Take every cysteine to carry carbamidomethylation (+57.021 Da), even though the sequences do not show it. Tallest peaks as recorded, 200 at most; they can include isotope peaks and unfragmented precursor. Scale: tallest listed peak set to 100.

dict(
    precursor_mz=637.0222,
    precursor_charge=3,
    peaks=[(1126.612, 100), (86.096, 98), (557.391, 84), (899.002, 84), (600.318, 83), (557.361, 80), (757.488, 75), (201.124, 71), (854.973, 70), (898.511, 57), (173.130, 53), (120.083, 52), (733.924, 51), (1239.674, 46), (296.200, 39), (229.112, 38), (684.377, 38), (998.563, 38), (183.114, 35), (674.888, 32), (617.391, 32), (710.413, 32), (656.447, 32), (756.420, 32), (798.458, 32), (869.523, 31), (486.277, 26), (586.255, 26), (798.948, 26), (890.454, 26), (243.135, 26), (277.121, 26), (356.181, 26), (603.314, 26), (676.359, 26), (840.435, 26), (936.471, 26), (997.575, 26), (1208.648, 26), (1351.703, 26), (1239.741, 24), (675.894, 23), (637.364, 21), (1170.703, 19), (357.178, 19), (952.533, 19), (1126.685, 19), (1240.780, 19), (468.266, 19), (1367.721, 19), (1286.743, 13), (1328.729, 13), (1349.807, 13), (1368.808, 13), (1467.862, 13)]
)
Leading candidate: ISLEVQLEQLRPFSHL, firm, 99%
Calculated mass: 1908.0469 Da; Intensity explained: 42%; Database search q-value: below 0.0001; Measured neutral mass: 1908.045 Da
Assignments: Imm-L/I = 86.10; Imm-F = 120.08; a2 = 173.13; b2-H2O = 183.11; b2 = 201.12; int(LE) = 243.14; b3-H2O = 296.20; int(EVQ) = 357.18; y5 = 600.32; y11 2+ = 684.38; y12 2+ = 733.92; y6 = 756.42; y14 2+ = 854.97; y8 = 997.58; y9 = 1126.61; y10 = 1239.67; y11 = 1367.72

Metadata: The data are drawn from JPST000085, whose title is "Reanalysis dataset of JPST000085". The sample analysed here came from Homo sapiens. The sample: strain: 585A1 induced pluripotent stem cell line; material: cells. Cleaved with trypsin. The spectra were recorded on TripleTOF 5600.